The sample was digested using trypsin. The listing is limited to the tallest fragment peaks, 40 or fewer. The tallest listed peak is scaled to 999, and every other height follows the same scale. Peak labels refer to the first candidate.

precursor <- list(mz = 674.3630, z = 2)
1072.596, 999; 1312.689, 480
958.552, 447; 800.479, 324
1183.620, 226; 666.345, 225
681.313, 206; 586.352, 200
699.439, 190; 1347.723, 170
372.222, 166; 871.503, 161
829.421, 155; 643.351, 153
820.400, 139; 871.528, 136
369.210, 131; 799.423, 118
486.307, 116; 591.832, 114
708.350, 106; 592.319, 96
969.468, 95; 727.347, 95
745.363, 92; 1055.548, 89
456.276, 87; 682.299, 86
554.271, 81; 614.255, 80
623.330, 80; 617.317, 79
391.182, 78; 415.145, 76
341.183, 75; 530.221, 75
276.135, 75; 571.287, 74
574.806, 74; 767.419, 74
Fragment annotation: 276.135: b2, 372.222: y3, 456.276: LTIQ internal, 586.352: y5, 591.832: y11-H2O++, 592.319: y11-NH3++, 699.439: y6, 800.479: y7, 871.528: y8, 958.552: y9, 1072.596: y10, 1183.620: b11-H2O, 1347.723: parent
Candidates: {"FQNSATLTIQPK": 0.99}
Mods: none
Molecular formula: C60H98N16O19
Precursor error: -5.9 ppm
Matched intensity: 49%
Order taken from the database: F1-Q2, T8-I9, Q10-K12